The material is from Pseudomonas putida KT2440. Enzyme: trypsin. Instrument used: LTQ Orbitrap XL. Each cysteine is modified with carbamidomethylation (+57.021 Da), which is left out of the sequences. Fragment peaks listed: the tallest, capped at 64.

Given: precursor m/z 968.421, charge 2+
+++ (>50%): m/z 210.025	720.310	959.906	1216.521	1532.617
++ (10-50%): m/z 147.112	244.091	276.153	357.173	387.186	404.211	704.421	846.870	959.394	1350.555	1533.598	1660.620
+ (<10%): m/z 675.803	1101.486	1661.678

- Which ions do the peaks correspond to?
  147.112 y1 +K | 276.153 y2 +E | 404.211 y3 +Q | 720.310 y6 +SND | 846.870 y14^2 | 244.091 b2 +NE | 357.173 b3 +L | 1101.486 b9 | 1216.521 b10 +D | 1532.617 b13 +SND | 387.186 y3-17 | 959.906 precursor-17^2

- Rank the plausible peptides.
  NELNDERVMDSNDQEK (0.99)

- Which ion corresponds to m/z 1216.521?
  The signal at m/z 1216.521 is annotated b10: the first 10 residues (NELNDERVMD), charge 1+.

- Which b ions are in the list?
  b2, b3, b9, b10 and b13.

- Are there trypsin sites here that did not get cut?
  The peptide has 1, after R7.

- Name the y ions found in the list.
  y1, y2, y3, y6 and y14.